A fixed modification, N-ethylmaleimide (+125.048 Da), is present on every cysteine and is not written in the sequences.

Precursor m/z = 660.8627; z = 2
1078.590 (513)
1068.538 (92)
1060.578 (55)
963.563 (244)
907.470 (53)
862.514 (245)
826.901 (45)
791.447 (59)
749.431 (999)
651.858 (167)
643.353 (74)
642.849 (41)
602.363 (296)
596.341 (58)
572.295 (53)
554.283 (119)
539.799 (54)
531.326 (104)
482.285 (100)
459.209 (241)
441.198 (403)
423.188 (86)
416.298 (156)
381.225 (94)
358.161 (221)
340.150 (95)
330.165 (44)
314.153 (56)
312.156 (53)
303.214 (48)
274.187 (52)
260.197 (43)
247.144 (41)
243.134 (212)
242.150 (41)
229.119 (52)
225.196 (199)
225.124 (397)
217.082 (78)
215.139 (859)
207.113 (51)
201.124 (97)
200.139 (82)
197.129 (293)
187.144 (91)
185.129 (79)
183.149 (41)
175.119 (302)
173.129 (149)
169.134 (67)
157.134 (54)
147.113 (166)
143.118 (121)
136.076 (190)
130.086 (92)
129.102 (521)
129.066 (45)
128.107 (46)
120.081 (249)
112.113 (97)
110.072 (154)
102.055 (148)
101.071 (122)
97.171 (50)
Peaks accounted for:
mz,ion
749.431,y6
215.139,a2
1078.590,y9
441.198,b4-H2O
225.124,b2-H2O
175.119,y1
602.363,y5
120.081,imm F
862.514,y7
963.563,y8
459.209,b4
358.161,b3
243.134,b2
651.858,prec-H2O++
416.298,y3
102.055,a1
554.283,b5-H2O
531.326,y4
482.285,y8++
201.124,int LD-CO
340.150,b3-H2O
217.082,int DT
596.341,y10++
1060.578,y9-H2O
539.799,y9++
572.295,b5
229.119,int LD
303.214,y2
330.165,a3
Sequences that fit:
  [+42.0106]-SLDTIFADLKR (highly likely, 85%)
PTMs: acetylation on the N-terminus | Calculated mass: 1319.7085 Da | Measured neutral mass: 1319.711 Da | Stretches of unproven order: none

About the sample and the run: The origin of the sample is Drosophila melanogaster. The sample: strain: S2R+; material: cells; genotype: control knockdown (lacZ dsRNA). Proteolysis was carried out with trypsin. Which instrument and fragmentation? Q Exactive Plus and HCD.